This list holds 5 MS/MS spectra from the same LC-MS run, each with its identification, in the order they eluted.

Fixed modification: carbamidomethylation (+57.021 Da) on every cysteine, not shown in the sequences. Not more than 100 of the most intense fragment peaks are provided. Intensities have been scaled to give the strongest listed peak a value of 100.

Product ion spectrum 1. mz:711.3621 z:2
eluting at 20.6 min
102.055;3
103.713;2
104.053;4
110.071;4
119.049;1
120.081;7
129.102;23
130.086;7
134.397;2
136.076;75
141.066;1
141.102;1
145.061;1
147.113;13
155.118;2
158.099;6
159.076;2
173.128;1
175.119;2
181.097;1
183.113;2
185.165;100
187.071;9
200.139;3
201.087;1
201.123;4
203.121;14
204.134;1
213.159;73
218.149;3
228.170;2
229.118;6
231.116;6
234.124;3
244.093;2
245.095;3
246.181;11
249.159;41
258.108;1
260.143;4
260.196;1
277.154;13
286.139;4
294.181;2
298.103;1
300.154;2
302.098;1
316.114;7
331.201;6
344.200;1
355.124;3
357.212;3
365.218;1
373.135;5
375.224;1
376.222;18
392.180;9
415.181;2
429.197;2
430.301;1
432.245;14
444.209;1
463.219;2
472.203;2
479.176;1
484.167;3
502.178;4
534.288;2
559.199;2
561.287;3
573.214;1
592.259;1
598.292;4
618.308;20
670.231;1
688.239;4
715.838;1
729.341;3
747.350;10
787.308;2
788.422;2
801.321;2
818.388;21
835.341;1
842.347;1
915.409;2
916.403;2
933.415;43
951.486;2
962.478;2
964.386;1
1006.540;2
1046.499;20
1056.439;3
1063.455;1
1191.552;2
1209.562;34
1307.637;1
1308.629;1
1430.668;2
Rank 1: VIYIDAEGEGEVK
Assignment confidence: 99%
Chemical formula: C63H100N14O23; Order taken from the database: V1-I2
Ions assigned:
- a2+, 185.165
- imm(Y), 136.076
- b2+, 213.159
- y9+, 933.415
- internal IY-CO, 249.159
- y11+, 1209.562
- y1-H2O+, 129.102
- y8+, 818.388
- y6+, 618.308
- y10+, 1046.499
- b3+, 376.222
- y4+, 432.245
- internal IY, 277.154
- y1+, 147.113
- y2+, 246.181
- y7+, 747.350
- internal DA, 187.071
- internal YID, 392.180
- y1-NH3+, 130.086
- internal DAE, 316.114
- internal ID, 229.118
- internal DAEG, 373.135
- internal GEV, 286.139
- internal ID-CO, 201.123
- y5+, 561.287
- y7-H2O+, 729.341
- imm(E), 102.055
- y3-H2O+, 357.212
- internal GEG, 244.093
- y9-H2O+, 915.409
- internal IDA, 300.154
- internal DA-CO, 159.076
- internal YIDA, 463.219
- y11-H2O+, 1191.552
- y2-H2O+, 228.170
- internal IDAE, 429.197
- internal EGEV, 415.181
- internal DAE-H2O, 298.103
- internal AE, 201.087
- y3+, 375.224
- internal AEG, 258.108

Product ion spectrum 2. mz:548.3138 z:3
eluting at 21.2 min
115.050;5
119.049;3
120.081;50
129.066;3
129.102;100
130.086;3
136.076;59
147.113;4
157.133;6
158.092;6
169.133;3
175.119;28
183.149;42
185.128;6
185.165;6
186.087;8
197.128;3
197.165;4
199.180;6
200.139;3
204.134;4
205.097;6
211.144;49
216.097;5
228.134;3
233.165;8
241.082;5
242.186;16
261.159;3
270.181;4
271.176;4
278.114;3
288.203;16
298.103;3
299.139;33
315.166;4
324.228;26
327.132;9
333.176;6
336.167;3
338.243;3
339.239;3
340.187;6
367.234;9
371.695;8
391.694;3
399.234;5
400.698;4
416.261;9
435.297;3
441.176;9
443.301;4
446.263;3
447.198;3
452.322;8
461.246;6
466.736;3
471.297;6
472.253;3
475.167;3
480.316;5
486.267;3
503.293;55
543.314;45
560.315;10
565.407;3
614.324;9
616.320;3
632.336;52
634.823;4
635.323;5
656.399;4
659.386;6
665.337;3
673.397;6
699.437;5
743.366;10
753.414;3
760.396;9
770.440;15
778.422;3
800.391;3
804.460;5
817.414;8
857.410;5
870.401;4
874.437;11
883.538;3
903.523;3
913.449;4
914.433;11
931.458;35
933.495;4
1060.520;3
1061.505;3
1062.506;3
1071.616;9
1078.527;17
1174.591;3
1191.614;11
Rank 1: LKPIIFGGGQESQLR
Assignment confidence: 99%
Chemical formula: C74H123N21O21; Order taken from the database: L1-K2
Ions assigned:
- y4+, 503.293
- y5+, 632.336
- imm(F), 120.081
- y9+, 931.458
- y1+, 175.119
- internal PII, 324.228
- y10+, 1078.527
- y2+, 288.203
- b2+, 242.186
- y8+, 874.437
- y9-NH3+, 914.433
- y11+, 1191.614
- y6-NH3+, 743.366
- y5-H2O+, 614.324
- y6+, 760.396
- y3+, 416.261
- y7+, 817.414
- b4+, 452.322
- y6-H2O++, 371.695
- internal PIIF, 471.297
- y1-NH3+, 158.092
- y3-NH3+, 399.234
- y8-NH3+, 857.410
- y7-NH3++, 400.698
- y2-NH3+, 271.176
- y9-H2O+, 913.449
- b4-NH3+, 435.297
- y7-NH3+, 800.391
- y4-NH3+, 486.267
- b5+, 565.407
- b3+, 339.239
- y10-NH3+ 13C, 1062.506
- y10-H2O+, 1060.520
- b9+, 883.538
- y11-NH3+, 1174.591
- y10-NH3+, 1061.505

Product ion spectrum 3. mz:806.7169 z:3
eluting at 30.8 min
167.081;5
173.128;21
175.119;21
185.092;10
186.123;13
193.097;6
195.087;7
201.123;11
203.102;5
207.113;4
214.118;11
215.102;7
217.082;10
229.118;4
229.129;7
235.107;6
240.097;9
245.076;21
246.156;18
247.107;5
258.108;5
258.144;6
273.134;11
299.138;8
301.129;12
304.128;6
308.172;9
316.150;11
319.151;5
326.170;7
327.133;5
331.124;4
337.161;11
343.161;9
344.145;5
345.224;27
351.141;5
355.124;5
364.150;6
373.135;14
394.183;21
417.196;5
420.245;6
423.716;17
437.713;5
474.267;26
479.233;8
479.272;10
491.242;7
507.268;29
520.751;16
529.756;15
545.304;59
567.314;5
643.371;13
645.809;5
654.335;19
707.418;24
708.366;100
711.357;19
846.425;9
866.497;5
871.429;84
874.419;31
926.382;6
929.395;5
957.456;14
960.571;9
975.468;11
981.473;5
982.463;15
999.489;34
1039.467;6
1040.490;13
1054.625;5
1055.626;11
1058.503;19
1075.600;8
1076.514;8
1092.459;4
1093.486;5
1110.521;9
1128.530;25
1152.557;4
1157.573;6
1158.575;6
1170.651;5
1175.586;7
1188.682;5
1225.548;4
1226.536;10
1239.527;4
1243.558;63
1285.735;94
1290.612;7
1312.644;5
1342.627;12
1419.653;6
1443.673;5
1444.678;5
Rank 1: AQHGIFGYTTVDEQYYAEVAR
Assignment confidence: 99%
Chemical formula: C109H156N28O35; Order taken from the database: A1-H3
Ions assigned:
- y6+, 708.366
- y7+, 871.429
- y10+, 1243.558
- y5+, 545.304
- y8+, 999.489
- b8+, 874.419
- b5+, 507.268
- y3+, 345.224
- y4+, 474.267
- y9+, 1128.530
- internal TV-CO, 173.128
- y1+, 175.119
- b4+, 394.183
- internal DE, 245.076
- b6+, 654.335
- b10-H2O+, 1058.503
- b7+, 711.357
- y2+, 246.156
- b10-H2O++, 529.756
- y8-NH3+, 982.463
- b9-H2O+, 957.456
- internal DEQ, 373.135
- y11+, 1342.627
- internal TV, 201.123
- b3+, 337.161
- internal TVD, 316.150
- b9+, 975.468
- a5+, 479.272
- internal DE-CO, 217.082
- internal TT-H2O, 185.092
- y10-NH3+, 1226.536
- a8+, 846.425
- y9-H2O+, 1110.521
- internal HGI, 308.172
- internal EQ-H2O, 240.097
- b10+, 1076.514
- internal YY-CO, 299.138
- b9-H2O++, 479.233
- internal HG, 195.087
- y8-H2O++, 491.242
- internal VD, 215.102
- b11+, 1175.586
- b12+, 1290.612
- y2-NH3+, 229.129
- internal YAE, 364.150
- b11-H2O+ 13C, 1158.575
- b11-H2O+, 1157.573
- b13+, 1419.653
- internal YA, 235.107
- b8++, 437.713
- internal TT, 203.102
- y12+ 13C, 1444.678
- b3-H2O+, 319.151
- internal DEQ-H2O, 355.124
- y12+, 1443.673
- internal VDE, 344.145
- internal YY, 327.133
- y8-H2O+, 981.473
- internal TTVD, 417.196
- internal EQ, 258.108
- b12++, 645.809
- internal YA-CO, 207.113
- y10-H2O+, 1225.548
- internal EV, 229.118

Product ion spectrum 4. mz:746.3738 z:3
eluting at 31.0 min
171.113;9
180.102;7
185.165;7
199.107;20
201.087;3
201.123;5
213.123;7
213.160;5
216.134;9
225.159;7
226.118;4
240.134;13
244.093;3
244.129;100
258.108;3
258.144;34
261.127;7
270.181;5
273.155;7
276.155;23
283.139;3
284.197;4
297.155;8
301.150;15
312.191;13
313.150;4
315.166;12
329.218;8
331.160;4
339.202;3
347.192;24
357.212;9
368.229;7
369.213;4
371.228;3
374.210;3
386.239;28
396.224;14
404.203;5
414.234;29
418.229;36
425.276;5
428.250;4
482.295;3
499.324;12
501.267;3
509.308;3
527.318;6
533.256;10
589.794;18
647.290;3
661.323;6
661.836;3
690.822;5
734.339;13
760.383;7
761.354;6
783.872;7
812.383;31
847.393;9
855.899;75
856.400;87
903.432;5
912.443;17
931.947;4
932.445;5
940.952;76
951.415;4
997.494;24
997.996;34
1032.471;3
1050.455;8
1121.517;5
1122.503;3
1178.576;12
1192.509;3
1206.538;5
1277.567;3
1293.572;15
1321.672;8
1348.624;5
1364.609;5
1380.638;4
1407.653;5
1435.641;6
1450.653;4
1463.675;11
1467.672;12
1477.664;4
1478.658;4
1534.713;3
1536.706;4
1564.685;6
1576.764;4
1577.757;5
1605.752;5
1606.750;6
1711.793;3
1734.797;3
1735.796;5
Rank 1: SGVLGISGVSSDFRDVQDAAEK
Assignment confidence: 99%
Chemical formula: C94H153N27O36; Order taken from the database: S1-V3, S11-D12, F13-D15, E21-K22
Ions assigned:
- b3+, 244.129
- y16++ 13C, 856.400
- y18++, 940.952
- y16++, 855.899
- y4+, 418.229
- y19++ 13C, 997.996
- y2-H2O+, 258.144
- y15++, 812.383
- b5+, 414.234
- a5+, 386.239
- y19++, 997.494
- y3+, 347.192
- y2+, 276.155
- y10++, 589.794
- y17++, 912.443
- b5-H2O+, 396.224
- y13++, 734.339
- internal GISG, 315.166
- y13+, 1467.672
- y10+, 1178.576
- a6+, 499.324
- y5+, 533.256
- y16-NH3++, 847.393
- a3+, 216.134
- b4+, 357.212
- internal LG, 171.113
- a4+, 329.218
- y14++, 783.872
- y7+, 760.383
- internal VL-CO, 185.165
- b6+, 527.318
- y15-H2O+ 13C, 1606.750
- y18-NH3++, 932.445
- internal GVL, 270.181
- y15-H2O+, 1605.752
- internal IS, 201.123
- y17-H2O++, 903.432
- y12++, 690.822
- internal VL, 213.160
- internal LGI, 284.197
- y13-NH3+, 1450.653
- b3-H2O+, 226.118
- y18-H2O++, 931.947
- y12+, 1380.638
- y6++, 331.160
- internal AE, 201.087
- b4-H2O+, 339.202
- internal DAA, 258.108
- b6-H2O+, 509.308
- internal QD, 244.093
- internal LGIS, 371.228

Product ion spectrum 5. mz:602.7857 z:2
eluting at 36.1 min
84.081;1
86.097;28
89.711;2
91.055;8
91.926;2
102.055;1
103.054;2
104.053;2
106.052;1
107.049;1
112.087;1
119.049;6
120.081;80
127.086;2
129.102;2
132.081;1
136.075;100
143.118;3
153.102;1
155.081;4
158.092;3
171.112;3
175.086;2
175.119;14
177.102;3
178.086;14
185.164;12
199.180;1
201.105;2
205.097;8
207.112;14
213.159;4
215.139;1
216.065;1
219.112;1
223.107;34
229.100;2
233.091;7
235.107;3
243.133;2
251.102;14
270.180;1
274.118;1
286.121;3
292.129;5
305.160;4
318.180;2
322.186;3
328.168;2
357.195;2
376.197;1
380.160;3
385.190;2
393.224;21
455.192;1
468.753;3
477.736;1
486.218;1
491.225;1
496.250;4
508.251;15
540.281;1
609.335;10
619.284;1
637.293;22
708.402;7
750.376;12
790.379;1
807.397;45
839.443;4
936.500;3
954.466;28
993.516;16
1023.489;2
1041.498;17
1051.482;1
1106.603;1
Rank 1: YSFGLEDAFR
Assignment confidence: 99%
Chemical formula: C56H77N13O17; Order taken from the database: none
Ions assigned:
- imm(Y), 136.075
- imm(F), 120.081
- y7+, 807.397
- a2+, 223.107
- imm(L/I), 86.097
- y8+, 954.466
- y5+, 637.293
- y3+, 393.224
- y9+, 1041.498
- y4+, 508.251
- y1+, 175.119
- b2+, 251.102
- internal SF-CO, 207.112
- y6+, 750.376
- internal FG, 205.097
- b2-H2O+, 233.091
- internal SFG, 292.129
- y2-NH3+, 305.160
- internal SF, 235.107
- internal GL-CO, 143.118
- internal FG-CO, 177.102
- y2+, 322.186
- b3-H2O+, 380.160
- y1-NH3+, 158.092
- internal GL, 171.112
- internal LE, 243.133
- internal FGL, 318.180
- y9-H2O+, 1023.489
- imm(R-NH3), 112.087
- y8++, 477.736
- y5-H2O+, 619.284
- internal LE-CO, 215.139
- internal SFG-H2O, 274.118
- y3-NH3+, 376.197
- y4-NH3+, 491.225
- imm(E), 102.055
- internal AF, 219.112
- b4+, 455.192

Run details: The sample: organism: SEM1b microbial consortium (Ruminiclostridium thermocellum, Coprothermobacter proteolyticus, Methanothermobacter thermautotrophicus and others); material: cells from culture; medium: spruce cellulose medium; time: 13 h. Protein digestion was performed with trypsin. Spectra were acquired by HCD fragmentation; the instrument was Q Exactive.